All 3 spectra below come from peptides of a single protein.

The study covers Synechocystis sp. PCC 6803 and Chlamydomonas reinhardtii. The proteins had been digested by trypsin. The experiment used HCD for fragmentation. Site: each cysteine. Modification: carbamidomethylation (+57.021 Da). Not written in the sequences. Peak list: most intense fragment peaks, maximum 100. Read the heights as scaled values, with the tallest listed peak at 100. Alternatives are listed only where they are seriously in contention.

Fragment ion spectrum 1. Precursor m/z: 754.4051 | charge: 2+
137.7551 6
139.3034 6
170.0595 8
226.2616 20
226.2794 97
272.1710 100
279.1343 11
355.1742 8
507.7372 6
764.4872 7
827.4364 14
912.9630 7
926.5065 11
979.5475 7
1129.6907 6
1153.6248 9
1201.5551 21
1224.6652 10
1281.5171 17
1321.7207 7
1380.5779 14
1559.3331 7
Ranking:
1. WPAGAVVGLQAADPR (prob. 0.99)
Assignments:
ion	m/z
y2	272.1710
b3	355.1742
y8	827.4364
y9	926.5065
b10	979.5475
y12	1153.6248
y13	1224.6652
y14	1321.7207

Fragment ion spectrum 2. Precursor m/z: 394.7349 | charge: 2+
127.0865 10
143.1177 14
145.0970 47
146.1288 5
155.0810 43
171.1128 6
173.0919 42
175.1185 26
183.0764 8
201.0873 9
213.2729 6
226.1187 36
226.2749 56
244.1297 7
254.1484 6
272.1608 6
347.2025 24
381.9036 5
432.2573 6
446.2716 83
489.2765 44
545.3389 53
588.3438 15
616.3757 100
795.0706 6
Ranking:
1. ATAVVTAR (prob. 0.99)
Assignments:
ion	m/z
int AV-CO	143.1177
a2	145.0970
b2-H2O	155.0810
int AV	171.1128
b2	173.0919
y1	175.1185
b3-H2O	226.1187
b3	244.1297
int TAV-H2O	254.1484
int TAV	272.1608
y3	347.2025
y4	446.2716
y5	545.3389
y6	616.3757

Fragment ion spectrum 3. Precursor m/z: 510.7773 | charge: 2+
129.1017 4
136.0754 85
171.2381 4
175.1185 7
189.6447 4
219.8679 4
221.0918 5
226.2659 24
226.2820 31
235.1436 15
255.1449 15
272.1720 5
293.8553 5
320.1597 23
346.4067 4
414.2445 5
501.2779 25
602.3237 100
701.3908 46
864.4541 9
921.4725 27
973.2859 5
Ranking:
1. VGYVTSAAPR (prob. 0.99)
Assignments:
ion	m/z
a2	129.1017
imm. Y	136.0754
y1	175.1185
int GY	221.0918
y2-NH3	255.1449
y2	272.1720
b3	320.1597
y4	414.2445
y5	501.2779
y6	602.3237
y7	701.3908
y8	864.4541
y9	921.4725

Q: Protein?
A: POPLD domain-containing protein (CHLRE_04g214690v5, A0A2K3DTS7, Chlamydomonas reinhardtii).

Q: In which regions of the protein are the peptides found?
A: WPAGAVVGLQAADPR (574-588), VGYVTSAAPR (1259-1268), ATAVVTAR (1343-1350).

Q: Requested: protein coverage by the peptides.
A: Residue count: 33 covered of 1385 total (2%).